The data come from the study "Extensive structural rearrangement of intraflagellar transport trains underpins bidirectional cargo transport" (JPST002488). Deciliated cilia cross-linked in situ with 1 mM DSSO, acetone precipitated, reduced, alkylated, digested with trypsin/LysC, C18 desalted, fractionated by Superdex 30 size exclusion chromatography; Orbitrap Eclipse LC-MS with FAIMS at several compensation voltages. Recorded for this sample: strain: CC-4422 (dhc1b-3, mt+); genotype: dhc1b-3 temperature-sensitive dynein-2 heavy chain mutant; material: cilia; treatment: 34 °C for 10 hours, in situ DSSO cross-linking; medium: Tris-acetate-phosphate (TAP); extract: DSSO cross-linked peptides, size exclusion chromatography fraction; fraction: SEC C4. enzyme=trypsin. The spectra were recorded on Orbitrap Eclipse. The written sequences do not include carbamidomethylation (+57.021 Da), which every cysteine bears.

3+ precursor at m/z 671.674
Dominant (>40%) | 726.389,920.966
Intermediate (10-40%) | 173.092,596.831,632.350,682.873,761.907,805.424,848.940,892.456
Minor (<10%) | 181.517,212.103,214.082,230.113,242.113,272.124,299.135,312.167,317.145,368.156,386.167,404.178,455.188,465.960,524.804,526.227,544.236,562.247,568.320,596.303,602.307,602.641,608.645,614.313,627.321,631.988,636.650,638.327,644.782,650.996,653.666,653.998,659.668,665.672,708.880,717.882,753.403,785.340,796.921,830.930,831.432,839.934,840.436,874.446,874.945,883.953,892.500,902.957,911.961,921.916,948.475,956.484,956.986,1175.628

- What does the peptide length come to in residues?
  It contains 23 residues.

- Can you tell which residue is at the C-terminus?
  Arginine, symbol R.

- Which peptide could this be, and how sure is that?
  TAGSSSASTAGSRPAGPGAIGPR (secure, 99%)

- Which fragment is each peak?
  892.500,y10
524.804,y11^2
568.320,y12^2
596.831,y13^2
632.350,y14^2
682.873,y15^2
726.389,y16^2
761.907,y17^2
805.424,y18^2
848.940,y19^2
892.456,y20^2
920.966,y21^2
614.313,y21^3
956.484,y22^2
173.092,b2
230.113,b3
317.145,b4
404.178,b5
562.247,b7
312.167,y3-NH3
1175.628,y13-NH3
717.882,y16-NH3^2
839.934,y19-H2O^2
911.961,y21-H2O^2
212.103,b3-H2O
299.135,b4-H2O
386.167,b5-H2O
544.236,b7-H2O
665.672,parent-H2O^3
840.436,y19-H2O^2 M+1
956.986,y22^2 M+1